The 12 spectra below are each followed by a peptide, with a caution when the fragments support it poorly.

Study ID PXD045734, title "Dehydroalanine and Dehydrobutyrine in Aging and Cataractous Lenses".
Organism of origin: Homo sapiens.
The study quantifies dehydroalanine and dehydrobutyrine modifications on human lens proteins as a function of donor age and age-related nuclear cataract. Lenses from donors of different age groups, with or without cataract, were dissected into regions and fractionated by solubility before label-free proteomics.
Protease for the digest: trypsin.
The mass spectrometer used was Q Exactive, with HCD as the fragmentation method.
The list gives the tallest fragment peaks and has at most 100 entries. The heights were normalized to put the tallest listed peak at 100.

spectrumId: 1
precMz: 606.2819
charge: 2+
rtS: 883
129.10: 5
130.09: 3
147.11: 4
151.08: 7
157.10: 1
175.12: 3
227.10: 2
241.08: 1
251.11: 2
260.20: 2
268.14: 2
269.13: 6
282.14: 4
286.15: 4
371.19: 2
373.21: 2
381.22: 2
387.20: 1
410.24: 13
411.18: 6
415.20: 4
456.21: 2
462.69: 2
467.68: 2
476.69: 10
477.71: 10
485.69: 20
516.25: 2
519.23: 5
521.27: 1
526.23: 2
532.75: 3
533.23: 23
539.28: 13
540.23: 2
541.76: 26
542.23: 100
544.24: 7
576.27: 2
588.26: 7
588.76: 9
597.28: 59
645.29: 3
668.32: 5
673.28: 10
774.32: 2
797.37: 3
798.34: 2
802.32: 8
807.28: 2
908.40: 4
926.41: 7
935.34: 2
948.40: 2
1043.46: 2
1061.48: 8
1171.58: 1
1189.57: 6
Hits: no confident match
Measured neutral mass: 1210.549 Da

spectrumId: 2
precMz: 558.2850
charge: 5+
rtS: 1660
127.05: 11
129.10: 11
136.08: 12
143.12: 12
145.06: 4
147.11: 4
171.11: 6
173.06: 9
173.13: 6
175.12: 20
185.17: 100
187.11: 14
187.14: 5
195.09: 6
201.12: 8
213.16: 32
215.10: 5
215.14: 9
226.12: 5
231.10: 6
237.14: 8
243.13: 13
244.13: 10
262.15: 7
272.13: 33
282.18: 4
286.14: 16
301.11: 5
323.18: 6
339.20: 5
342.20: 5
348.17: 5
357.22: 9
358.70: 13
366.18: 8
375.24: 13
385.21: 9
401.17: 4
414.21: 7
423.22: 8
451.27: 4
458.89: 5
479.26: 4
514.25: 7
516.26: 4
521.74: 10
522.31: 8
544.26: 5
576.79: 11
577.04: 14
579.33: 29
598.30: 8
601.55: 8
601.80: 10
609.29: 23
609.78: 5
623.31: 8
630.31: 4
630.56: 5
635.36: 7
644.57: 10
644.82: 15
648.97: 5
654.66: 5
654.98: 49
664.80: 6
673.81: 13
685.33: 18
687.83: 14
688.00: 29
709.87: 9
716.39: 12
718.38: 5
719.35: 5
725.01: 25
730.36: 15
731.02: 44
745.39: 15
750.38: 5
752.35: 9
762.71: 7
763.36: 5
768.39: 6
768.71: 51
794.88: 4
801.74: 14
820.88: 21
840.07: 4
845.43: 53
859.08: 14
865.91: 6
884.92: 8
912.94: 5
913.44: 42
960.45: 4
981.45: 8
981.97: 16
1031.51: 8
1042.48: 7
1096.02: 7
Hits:
1. VLGDVIEVHGKHEERQ(deam)DEHGFISR (strong, 95%)
Calculated monoisotopic mass: 2786.3736 Da
Explained intensity: 69%
Measured neutral mass: 2786.389 Da
Fragment ions: 185.17 (a2), 845.43 (y7), 768.71 (y19(3+)), 654.98 (y16(3+)), 731.02 (y18(3+)), 913.44 (y15(2+)), 272.13 (int GDV), 213.16 (b2), 688.00 (y17(3+)), 579.33 (y5), 609.29 (y15(3+)), 820.88 (y13(2+)), 175.12 (y1), 981.97 (y16(2+)), 286.14 (int LGD), 187.11 (int DV-CO), 859.08 (y22(3+)), 801.74 (y20(3+)), 687.83 (y11(2+)), 243.13 (int IE), 358.70 (y6(2+)), 375.24 (y3), 143.12 (int LG-CO), 716.39 (y6), 385.21 (b4), 357.22 (a4), 215.14 (int IE-CO), 752.35 (y12(2+)), 173.06 (int GD), 237.14 (int VH), 201.12 (int IS), 423.22 (y7(2+)), 884.92 (y14(2+)), 522.31 (y4), 366.18 (int EVH), 623.31 (y10(2+)), 1031.51 (y17(2+)), 262.15 (y2), 1096.02 (y18(2+)), 414.21 (y7-H2O(2+)), 173.13 (int IS-CO), 171.11 (int LG), 323.18 (int HGK), 195.09 (int HG), 458.89 (y11(3+)), 342.20 (int VIE), 215.10 (int DV), 960.45 (y8), 840.07 (y21(3+)), 479.26 (int IEVH), 145.06 (int GD-CO)

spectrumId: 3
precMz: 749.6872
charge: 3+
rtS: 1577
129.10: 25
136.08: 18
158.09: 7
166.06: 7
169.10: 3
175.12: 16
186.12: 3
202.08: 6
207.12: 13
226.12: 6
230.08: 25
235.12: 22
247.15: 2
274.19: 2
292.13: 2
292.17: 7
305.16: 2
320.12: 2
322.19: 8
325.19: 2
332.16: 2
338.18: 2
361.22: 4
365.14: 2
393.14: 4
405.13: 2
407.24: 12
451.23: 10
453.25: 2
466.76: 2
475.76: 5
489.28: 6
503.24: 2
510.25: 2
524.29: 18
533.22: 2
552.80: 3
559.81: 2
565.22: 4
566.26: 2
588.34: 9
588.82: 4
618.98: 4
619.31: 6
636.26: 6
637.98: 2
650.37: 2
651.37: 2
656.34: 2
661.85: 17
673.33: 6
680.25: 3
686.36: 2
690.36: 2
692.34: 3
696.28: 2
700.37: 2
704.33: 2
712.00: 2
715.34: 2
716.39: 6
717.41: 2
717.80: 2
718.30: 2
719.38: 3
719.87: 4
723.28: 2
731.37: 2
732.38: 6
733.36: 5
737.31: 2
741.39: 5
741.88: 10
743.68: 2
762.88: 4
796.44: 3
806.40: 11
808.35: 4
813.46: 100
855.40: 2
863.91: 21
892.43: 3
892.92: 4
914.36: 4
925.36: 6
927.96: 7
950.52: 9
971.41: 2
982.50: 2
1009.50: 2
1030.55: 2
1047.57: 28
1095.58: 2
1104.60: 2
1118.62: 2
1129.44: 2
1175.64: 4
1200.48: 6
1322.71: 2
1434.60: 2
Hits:
1. (cam)-GDYKDSSDFGAPHPQVQSVR (moderate, 65%)
2. GD(cam)YKDSSDFGAPHPQVQSVR (very weak, 10%)
The fragments leave the site open.
Measured neutral mass: 2246.040 Da
Fragment ions (first sequence): 813.46 (y7), 1047.57 (y9), 230.08 (b2), 235.12 (int PH), 863.91 (y16(2+)), 524.29 (y9(2+)), 136.08 (imm. Y), 661.85 (y12(2+)), 175.12 (y1), 207.12 (int PH-CO), 407.24 (y7(2+)), 806.40 (y15(2+)), 588.34 (y5), 950.52 (y8), 292.17 (int YK), 158.09 (y1-NH3), 927.96 (y17(2+)), 673.33 (y18(3+)), 226.12 (int PQ), 636.26 (b5), 202.08 (a2), 489.28 (y4), 1200.48 (b11), 619.31 (y17(3+) isotope), 925.36 (b8), 475.76 (y8(2+)), 1175.64 (y11), 762.88 (y14(2+)), 393.14 (b3), 618.98 (y17(3+)), 361.22 (y3), 565.22 (b10(2+)), 796.44 (y7-NH3), 169.10 (int AP), 559.81 (y10(2+)), 1009.50 (y18(2+)), 743.68 (parent-H2O(3+)), 1322.71 (y12), 365.14 (a3), 718.30 (b13(2+) isotope), 717.80 (b13(2+)), 274.19 (y2), 1129.44 (b10), 325.19 (int PQV), 1118.62 (y10), 1434.60 (b13), 855.40 (y16-NH3(2+)), 320.12 (int DFG), 466.76 (y8-H2O(2+)), 405.13 (int DSSD), 1030.55 (y9-NH3), 453.25 (int PQVQ)

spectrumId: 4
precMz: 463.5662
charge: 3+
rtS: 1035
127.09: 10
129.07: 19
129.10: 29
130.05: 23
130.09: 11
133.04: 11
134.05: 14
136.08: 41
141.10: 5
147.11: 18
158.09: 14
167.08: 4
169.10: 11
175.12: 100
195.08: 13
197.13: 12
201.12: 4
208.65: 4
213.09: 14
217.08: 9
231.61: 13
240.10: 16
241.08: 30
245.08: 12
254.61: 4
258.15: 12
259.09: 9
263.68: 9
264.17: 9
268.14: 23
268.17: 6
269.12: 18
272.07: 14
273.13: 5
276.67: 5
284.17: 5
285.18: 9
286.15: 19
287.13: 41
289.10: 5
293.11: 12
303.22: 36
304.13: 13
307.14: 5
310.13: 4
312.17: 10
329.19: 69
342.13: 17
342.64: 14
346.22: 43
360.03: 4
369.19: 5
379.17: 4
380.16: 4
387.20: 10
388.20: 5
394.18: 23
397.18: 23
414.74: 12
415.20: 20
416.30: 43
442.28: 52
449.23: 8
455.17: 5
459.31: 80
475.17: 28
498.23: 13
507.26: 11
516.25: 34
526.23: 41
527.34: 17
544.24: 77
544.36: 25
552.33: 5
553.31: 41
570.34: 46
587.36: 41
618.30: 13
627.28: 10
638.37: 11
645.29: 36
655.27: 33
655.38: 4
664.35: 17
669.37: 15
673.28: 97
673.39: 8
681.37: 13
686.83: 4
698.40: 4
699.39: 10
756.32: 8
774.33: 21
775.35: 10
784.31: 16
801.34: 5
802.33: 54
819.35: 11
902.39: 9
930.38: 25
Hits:
1. EREEEEQLK(carb)R (strong, 90%)
Calculated monoisotopic mass: 1387.6692 Da
Explained intensity: 54%
Measured neutral mass: 1387.677 Da
Fragment ions: 175.12 (y1), 673.28 (b5), 459.31 (y3), 544.24 (b4), 329.19 (y2-NH3), 802.33 (b6), 442.28 (y3-NH3), 570.34 (y4-NH3), 346.22 (y2), 526.23 (b4-H2O), 587.36 (y4), 645.29 (a5), 516.25 (a4), 655.27 (b5-H2O), 241.08 (int EE-H2O), 930.38 (b7), 397.18 (b3-H2O), 268.14 (b2-H2O), 774.33 (a6), 415.20 (b3), 286.15 (b2), 269.12 (b2-NH3), 784.31 (b6-H2O), 158.09 (y1-NH3), 387.20 (a3), 699.39 (y5-NH3), 259.09 (int EE), 902.39 (a7), 698.40 (y5-H2O)

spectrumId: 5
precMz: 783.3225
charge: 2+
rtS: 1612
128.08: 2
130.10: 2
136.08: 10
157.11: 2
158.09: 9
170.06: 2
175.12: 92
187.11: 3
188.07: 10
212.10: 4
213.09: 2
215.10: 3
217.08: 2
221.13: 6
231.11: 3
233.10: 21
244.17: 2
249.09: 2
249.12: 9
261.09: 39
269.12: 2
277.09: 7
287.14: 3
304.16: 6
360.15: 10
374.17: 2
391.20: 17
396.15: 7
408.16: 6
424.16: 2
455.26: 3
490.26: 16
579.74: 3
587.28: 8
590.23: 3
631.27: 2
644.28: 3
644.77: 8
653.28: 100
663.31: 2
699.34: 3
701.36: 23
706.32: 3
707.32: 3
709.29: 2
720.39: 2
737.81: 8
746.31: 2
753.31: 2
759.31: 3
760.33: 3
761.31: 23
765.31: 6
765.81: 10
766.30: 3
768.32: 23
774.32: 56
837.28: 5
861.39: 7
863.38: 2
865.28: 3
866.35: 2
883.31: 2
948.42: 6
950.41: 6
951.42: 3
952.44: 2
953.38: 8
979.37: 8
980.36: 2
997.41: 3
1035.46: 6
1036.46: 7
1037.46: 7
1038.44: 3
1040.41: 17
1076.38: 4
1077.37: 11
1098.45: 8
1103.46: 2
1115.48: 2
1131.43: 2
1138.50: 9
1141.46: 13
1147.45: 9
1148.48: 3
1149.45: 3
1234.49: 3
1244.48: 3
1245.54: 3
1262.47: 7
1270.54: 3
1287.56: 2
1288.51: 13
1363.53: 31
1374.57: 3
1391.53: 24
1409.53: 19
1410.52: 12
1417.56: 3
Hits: unassigned
Measured neutral mass: 1564.630 Da

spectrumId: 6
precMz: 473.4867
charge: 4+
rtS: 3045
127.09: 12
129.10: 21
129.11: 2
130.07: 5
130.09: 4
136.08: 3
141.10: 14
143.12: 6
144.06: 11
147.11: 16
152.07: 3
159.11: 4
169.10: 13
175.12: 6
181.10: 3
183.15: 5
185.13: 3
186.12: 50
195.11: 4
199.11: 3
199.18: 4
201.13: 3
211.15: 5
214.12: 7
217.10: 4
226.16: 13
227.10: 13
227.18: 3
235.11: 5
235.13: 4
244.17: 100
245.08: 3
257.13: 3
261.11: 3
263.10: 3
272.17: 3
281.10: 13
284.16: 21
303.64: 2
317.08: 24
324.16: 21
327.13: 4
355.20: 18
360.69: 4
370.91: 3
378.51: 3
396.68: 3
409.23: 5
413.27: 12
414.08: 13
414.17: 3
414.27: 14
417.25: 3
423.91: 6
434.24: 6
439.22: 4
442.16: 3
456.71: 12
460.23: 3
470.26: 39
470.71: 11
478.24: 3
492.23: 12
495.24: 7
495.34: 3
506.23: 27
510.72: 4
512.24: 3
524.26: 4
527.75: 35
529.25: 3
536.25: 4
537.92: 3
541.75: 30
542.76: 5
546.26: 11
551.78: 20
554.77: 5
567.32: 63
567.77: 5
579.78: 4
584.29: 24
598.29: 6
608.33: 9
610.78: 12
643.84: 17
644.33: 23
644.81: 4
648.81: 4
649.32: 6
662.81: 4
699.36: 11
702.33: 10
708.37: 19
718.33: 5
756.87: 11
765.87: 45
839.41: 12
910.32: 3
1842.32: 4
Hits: unidentified
Measured neutral mass: 1889.918 Da

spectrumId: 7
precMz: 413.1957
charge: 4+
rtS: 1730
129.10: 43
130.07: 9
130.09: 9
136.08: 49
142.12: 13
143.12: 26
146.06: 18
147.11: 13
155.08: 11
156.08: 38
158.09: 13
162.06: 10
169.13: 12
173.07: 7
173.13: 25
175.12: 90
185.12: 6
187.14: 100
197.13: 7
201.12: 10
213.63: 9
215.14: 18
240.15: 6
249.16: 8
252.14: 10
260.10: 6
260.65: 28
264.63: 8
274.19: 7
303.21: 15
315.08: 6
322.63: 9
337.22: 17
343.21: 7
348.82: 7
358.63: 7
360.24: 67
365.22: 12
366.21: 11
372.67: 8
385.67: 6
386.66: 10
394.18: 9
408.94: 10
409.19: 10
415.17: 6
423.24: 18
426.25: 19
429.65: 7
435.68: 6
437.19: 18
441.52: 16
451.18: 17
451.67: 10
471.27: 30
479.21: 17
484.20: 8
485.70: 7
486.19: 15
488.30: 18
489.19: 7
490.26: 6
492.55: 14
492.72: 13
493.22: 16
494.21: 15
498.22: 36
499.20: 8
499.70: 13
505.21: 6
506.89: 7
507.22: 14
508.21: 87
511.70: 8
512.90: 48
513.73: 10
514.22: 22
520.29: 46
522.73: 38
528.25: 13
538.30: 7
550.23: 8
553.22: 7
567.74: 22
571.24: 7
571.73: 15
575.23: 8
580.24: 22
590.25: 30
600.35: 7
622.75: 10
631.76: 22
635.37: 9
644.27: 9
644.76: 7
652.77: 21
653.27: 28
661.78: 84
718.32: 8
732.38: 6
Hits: unassigned
Measured neutral mass: 1648.754 Da

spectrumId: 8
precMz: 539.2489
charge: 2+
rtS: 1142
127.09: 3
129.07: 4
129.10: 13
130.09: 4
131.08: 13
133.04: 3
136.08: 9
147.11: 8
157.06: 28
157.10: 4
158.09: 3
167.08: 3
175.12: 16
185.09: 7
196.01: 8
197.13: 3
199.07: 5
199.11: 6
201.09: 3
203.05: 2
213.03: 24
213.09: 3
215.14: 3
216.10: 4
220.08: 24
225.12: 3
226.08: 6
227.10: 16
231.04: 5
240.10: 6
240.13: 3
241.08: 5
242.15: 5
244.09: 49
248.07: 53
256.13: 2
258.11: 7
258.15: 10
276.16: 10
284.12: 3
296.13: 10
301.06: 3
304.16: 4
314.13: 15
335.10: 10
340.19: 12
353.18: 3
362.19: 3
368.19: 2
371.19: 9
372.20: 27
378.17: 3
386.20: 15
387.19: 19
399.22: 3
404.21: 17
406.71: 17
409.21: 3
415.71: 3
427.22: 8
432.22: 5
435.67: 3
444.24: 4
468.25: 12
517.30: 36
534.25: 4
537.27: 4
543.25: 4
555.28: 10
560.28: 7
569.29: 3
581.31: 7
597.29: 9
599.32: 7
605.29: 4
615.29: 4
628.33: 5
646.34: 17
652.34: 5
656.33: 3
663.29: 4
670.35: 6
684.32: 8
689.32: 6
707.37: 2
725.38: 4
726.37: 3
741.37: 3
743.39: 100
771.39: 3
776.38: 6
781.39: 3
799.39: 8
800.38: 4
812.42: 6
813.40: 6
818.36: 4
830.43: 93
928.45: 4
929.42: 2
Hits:
1. SC(cam)SPELQQ(deam)K (very strong, 99%)
Calculated monoisotopic mass: 1076.4808 Da
Explained intensity: 62%
Measured neutral mass: 1076.483 Da
Fragment ions: 743.39 (y6), 830.43 (y7), 248.07 (b2), 517.30 (y4), 372.20 (y6(2+)), 220.08 (a2), 387.19 (y3-NH3), 646.34 (y5), 406.71 (y7-H2O(2+)), 404.21 (y3), 227.10 (int PE), 386.20 (y3-H2O), 314.13 (int SPE), 129.10 (y1-H2O), 340.19 (int PEL), 468.25 (int PELQ), 296.13 (int SPE-H2O), 276.16 (y2), 335.10 (b3), 258.15 (y2-H2O), 371.19 (int ELQ), 597.29 (int PELQQ(deam)), 147.11 (y1), 427.22 (int SPEL), 258.11 (int QQ(deam)), 185.09 (int SP), 812.42 (y7-H2O), 199.11 (int PE-CO), 813.40 (y7-NH3), 242.15 (int LQ), 628.33 (y5-H2O), 130.09 (y1-NH3), 157.10 (int SP-CO), 167.08 (int SP-H2O), 133.04 (imm. C(cam)), 726.37 (y6-NH3), 353.18 (int ELQ-H2O)

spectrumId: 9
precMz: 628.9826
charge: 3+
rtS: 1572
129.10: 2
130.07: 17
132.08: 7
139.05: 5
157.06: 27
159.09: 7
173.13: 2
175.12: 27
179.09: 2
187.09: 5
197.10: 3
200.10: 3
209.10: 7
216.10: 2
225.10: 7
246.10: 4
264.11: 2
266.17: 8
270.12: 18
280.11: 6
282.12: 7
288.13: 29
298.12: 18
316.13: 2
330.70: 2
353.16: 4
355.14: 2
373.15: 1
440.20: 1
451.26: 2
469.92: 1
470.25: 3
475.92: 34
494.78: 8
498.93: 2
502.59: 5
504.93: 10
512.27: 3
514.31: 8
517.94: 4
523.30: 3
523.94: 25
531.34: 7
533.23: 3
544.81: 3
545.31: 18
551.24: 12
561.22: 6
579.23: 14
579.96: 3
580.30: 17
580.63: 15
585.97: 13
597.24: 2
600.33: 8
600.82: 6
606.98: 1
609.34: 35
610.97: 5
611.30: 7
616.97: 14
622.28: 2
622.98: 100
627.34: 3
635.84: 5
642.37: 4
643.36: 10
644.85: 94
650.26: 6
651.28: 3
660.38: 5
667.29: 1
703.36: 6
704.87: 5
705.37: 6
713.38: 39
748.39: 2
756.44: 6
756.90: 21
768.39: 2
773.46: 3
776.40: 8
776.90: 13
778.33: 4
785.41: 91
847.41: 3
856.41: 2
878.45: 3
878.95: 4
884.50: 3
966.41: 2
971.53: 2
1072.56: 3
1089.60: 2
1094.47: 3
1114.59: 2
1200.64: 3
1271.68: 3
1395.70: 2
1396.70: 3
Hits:
1. EWGSHAQTSQIQ(deam)SIRR (very strong, 99%)
Calculated monoisotopic mass: 1883.9238 Da
Explained intensity: 73%
Measured neutral mass: 1883.926 Da
Fragment ions: 622.98 (parent-H2O(3+)), 644.85 (y11(2+)), 785.41 (y14(2+)), 713.38 (y12(2+)), 609.34 (y10(2+)), 288.13 (a2), 175.12 (y1), 523.94 (y14(3+)), 756.90 (y13(2+)), 545.31 (y9(2+)), 298.12 (b2-H2O), 579.23 (b5-H2O), 585.97 (y15(3+)), 776.90 (y14-NH3(2+)), 643.36 (y5-NH3), 504.93 (y13(3+)), 514.31 (y4-NH3), 494.78 (y8(2+)), 600.33 (y10-H2O(2+)), 266.17 (y4(2+)), 776.40 (y14-H2O(2+)), 209.10 (int HA), 531.34 (y4), 225.10 (int SH), 282.12 (int GSH), 159.09 (imm. W), 600.82 (y10-NH3(2+)), 705.37 (y12-NH3(2+) isotope), 756.44 (y6-NH3), 650.26 (b6-H2O), 704.87 (y12-NH3(2+)), 660.38 (y5), 353.16 (int GSHA), 878.95 (y15(2+) isotope), 778.33 (b7-H2O), 642.37 (y5-H2O), 1271.68 (y11-NH3), 1200.64 (y10-NH3), 884.50 (y7-NH3), 773.46 (y6), 1094.47 (b10-H2O), 197.10 (int SH-CO), 200.10 (int AQ), 878.45 (y15(2+)), 355.14 (b3-H2O), 1089.60 (y9), 748.39 (y13-NH3(2+)), 264.11 (int GSH-H2O), 966.41 (b9-H2O), 330.70 (y5(2+)), 451.26 (y7(2+)), 971.53 (y8-NH3), 316.13 (b2), 597.24 (b5), 216.10 (int SQ), 373.15 (b3)

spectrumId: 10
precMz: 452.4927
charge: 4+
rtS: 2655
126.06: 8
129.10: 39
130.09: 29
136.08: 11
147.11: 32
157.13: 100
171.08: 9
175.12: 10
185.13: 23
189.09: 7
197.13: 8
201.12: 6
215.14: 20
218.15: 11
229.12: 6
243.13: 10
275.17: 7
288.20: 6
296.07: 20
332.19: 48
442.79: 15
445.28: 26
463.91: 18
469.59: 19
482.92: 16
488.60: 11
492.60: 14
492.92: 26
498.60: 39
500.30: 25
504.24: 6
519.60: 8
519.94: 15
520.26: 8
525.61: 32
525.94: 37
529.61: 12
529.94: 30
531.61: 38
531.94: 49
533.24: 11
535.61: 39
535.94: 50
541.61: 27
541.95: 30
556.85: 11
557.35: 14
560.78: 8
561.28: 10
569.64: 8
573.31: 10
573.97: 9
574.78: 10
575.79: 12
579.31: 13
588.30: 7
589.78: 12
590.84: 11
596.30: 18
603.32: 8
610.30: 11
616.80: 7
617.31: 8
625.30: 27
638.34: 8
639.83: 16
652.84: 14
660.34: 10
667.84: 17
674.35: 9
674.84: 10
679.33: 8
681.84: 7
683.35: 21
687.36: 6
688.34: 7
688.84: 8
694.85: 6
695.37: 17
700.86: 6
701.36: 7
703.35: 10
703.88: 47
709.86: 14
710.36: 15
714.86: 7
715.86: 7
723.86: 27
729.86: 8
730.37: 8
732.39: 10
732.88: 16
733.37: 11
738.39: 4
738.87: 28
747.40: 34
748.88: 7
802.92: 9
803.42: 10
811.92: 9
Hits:
1. ALESPERPFLAILGGAK plus a calcium ion in place of two protons (+37.947 Da), site not determined (strong, 90%)
Measured neutral mass: 1805.942 Da
Fragment ions: 157.13 (a2), 332.19 (y4), 703.88 (y13(2+)), 498.60 (y14(3+)), 129.10 (y1-H2O), 747.40 (y14(2+)), 147.11 (y1), 541.95 (y15(3+) isotope), 130.09 (y1-NH3), 541.61 (y15(3+)), 625.30 (b11(2+)), 445.28 (y5), 185.13 (b2), 469.59 (y13(3+)), 695.37 (y13-NH3(2+)), 579.31 (y16(3+)), 589.78 (b10(2+)), 218.15 (y2), 533.24 (b9(2+)), 803.42 (y15-H2O(2+) isotope), 811.92 (y15(2+)), 802.92 (y15-H2O(2+)), 275.17 (y3), 681.84 (b12(2+)), 201.12 (y2-NH3), 738.39 (b13(2+))

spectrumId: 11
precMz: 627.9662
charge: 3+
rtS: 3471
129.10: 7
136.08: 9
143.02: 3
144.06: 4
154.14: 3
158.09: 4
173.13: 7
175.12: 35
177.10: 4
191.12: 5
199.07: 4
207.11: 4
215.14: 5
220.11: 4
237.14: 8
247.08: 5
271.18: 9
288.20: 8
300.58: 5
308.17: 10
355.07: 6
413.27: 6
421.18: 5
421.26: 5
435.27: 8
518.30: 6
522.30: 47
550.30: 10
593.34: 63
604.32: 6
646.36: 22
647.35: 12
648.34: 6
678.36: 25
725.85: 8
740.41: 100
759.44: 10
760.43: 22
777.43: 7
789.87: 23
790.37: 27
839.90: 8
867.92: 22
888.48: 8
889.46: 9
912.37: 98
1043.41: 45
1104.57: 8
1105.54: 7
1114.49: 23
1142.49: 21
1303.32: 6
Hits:
1. FGVEQDVDMVFASFIR with a sodium ion in place of a proton (+21.982 Da); the site is not settled (strong, 90%)
Measured neutral mass: 1880.877 Da
Fragment ions: 740.41 (y6), 912.37 (b8), 593.34 (y5), 522.30 (y4), 1043.41 (b9), 175.12 (y1), 790.37 (y13(2+) isotope), 789.87 (y13(2+)), 1114.49 (a10), 867.92 (y15(2+)), 1142.49 (b10), 271.18 (y2-NH3), 435.27 (y3), 288.20 (y2), 247.08 (int DM), 177.10 (a2), 158.09 (y1-NH3)

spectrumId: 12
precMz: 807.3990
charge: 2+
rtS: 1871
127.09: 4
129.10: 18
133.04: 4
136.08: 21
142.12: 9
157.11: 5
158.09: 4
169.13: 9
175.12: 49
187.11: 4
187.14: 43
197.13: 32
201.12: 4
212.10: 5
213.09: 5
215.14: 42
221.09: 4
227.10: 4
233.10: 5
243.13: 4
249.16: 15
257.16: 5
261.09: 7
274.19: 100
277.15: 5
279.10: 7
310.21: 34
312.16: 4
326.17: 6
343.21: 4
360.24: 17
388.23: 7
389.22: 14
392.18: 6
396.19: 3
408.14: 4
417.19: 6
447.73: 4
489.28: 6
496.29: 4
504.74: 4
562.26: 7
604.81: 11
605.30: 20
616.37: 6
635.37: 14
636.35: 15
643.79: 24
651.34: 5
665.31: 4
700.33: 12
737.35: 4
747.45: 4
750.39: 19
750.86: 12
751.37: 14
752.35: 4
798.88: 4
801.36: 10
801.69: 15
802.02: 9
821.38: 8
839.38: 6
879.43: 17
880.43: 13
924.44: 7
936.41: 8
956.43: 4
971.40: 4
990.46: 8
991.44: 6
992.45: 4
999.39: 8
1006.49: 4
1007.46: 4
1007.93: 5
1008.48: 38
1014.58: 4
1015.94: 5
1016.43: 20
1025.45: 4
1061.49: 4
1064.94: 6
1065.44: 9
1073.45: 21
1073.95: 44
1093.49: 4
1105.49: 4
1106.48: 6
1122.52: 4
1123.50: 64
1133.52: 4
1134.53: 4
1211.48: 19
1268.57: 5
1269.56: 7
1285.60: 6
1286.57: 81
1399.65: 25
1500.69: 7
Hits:
1. ITIYDQEN(deam)FQ(deam)GKR (weak, 55%)
2. ITIYDQ(deam)ENFQ(deam)GKR (weak, 40%)
The fragments leave the site open.
Measured neutral mass: 1612.783 Da
Fragment ions (first sequence): 1286.57 (y10), 1123.50 (y9), 175.12 (y1), 187.14 (a2), 215.14 (b2), 1008.48 (y8), 310.21 (b3-H2O), 197.13 (b2-H2O), 1399.65 (y11), 643.79 (y10(2+)), 136.08 (imm. Y), 360.24 (y3), 249.16 (int IY-CO), 636.35 (y5), 751.37 (y6), 880.43 (y7), 750.86 (y12(2+)), 700.33 (y11(2+)), 990.46 (y8-H2O), 1500.69 (y12), 562.26 (y9(2+)), 279.10 (int YD), 392.18 (int IYD), 489.28 (y4), 1106.48 (y9-NH3), 1268.57 (y10-H2O), 277.15 (int IY), 157.11 (y1-H2O), 158.09 (y1-NH3), 798.88 (parent-NH3(2+)), 1105.49 (y9-H2O), 343.21 (y3-NH3), 504.74 (y8(2+))